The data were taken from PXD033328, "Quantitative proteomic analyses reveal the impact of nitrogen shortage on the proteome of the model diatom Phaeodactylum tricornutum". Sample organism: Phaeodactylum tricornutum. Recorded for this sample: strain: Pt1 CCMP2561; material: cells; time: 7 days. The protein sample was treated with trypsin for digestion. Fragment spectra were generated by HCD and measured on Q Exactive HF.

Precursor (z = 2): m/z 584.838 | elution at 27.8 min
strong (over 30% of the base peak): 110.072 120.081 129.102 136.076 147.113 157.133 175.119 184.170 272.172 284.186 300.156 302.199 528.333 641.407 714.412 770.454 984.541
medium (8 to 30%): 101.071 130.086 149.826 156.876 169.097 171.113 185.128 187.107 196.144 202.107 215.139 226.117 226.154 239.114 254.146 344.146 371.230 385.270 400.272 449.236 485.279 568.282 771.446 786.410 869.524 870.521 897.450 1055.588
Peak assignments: imm Q 101.07 | a2 157.13 | y1 175.12 | b2 185.13 | y2 272.17 | b3 300.16 | internal DVE 344.15 | y3 400.27 | y4 528.33 | y5 641.41 | y6 770.45 | y7 869.52 | y7 isotope 870.52 | y8 984.54 | y9 1055.59
Ranked matches:
  LADVEIQKPR, firm
Chemical formula: C51H89N15O16
Monoisotopic mass: 1167.6612 Da
Share of listed intensity explained: 43%
Cleavages seen: 9 of 9
Order taken from the database: none